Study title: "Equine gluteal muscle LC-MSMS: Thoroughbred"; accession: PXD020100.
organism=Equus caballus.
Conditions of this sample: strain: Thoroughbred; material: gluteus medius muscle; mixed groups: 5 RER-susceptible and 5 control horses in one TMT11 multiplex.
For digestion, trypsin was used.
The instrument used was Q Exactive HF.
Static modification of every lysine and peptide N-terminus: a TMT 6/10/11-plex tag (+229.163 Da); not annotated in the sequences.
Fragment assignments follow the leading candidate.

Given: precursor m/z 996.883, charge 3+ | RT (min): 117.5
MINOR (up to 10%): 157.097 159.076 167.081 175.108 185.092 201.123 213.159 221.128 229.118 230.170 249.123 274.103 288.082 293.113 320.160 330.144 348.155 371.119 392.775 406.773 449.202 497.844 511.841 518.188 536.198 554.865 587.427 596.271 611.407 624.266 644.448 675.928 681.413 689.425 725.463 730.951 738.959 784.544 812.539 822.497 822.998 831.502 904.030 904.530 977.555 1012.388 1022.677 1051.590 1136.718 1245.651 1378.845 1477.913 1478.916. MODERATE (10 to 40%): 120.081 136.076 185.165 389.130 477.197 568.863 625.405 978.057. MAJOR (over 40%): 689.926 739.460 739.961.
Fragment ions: 175.108 -> y2 | 587.427 -> b1 | 644.448 -> b2 | 812.539 -> b4 | 406.773 -> b4²⁺ | 1022.677 -> b6 | 511.841 -> b6²⁺ | 1136.718 -> b7 | 568.863 -> b7²⁺ | 625.405 -> b8²⁺ | 1378.845 -> b9 | 689.926 -> b9²⁺ | 1477.913 -> b10 | 739.460 -> b10²⁺ | 831.502 -> b12²⁺ | 977.555 -> b14²⁺ | 157.097 -> y2-H2O | 681.413 -> b9-NH3²⁺ | 730.951 -> b10-NH3²⁺ | 822.497 -> b12-H2O²⁺ | 904.030 -> b13-H2O²⁺ | 784.544 -> a4 | 159.076 -> internal TG | 167.081 -> internal PS-H2O | 185.092 -> internal PS | 185.165 -> internal LV-CO | 201.123 -> internal EV-CO | 213.159 -> internal LV | 221.128 -> internal FT-CO | 229.118 -> internal EV | 249.123 -> internal FT | 274.103 -> internal TGD | 288.082 -> internal GDD | 293.113 -> internal YE | 330.144 -> internal PSY-H2O | 348.155 -> internal PSY | 389.130 -> internal TGDD | 477.197 -> internal PSYE | 624.266 -> internal PSYEF | 120.081 -> imm(F) | 136.076 -> imm(Y) | 230.170 -> cleaved tag | 739.961 -> b10²⁺+i | 822.998 -> b12-H2O²⁺+i | 904.530 -> b13-H2O²⁺+i | 978.057 -> b14²⁺+i | 1478.916 -> b10+i
Rank 1: KGPAPLNLEVPSYEFTGDDLVIVG, 90%
Monoisotopic mass: 2987.6261 Da; Backbone bonds with an ion: 11 of 23; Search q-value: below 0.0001; Precursor neutral mass: 2987.627 Da; Stretches of unproven order: P3-A4, P5-L6, P11-S12, Y13-E14, F15-I22, V23-G24